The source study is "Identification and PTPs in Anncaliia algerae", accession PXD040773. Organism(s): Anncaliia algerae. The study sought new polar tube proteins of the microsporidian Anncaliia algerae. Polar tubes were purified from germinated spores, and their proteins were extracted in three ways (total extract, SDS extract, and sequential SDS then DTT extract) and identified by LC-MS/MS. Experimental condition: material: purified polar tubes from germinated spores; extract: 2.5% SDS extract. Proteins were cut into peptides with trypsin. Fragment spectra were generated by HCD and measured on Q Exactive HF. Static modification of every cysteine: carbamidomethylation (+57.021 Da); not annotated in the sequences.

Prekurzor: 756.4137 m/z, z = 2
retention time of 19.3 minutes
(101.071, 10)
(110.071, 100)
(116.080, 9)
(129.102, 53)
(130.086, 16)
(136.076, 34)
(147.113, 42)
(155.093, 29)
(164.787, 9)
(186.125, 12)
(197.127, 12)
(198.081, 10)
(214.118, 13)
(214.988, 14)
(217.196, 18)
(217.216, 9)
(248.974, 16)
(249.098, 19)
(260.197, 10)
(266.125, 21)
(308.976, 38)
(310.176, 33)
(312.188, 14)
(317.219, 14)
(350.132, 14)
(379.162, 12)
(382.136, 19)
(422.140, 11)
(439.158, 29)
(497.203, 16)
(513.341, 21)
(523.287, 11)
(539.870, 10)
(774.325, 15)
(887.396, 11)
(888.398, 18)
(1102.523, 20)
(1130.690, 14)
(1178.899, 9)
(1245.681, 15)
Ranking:
1. DEHGIGYVKPVLGK: 0.90
Theoretical neutral mass: 1510.8144 Da | Error: -1.0 ppm | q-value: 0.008 | Protein match: Small ribosomal subunit protein uS15 N-terminal domain-containing protein (H312_01865, A0A059F083) | Protein positions: 56-69
Labelled peaks: 110.071 [imm H]; 129.102 [y1-H2O]; 147.113 [y1]; 136.076 [imm Y]; 439.158 [b4]; 513.341 [y5]; 382.136 [b3]; 130.086 [y1-NH3]; 317.219 [y3]; 1130.690 [y11]; 186.125 [y2-H2O]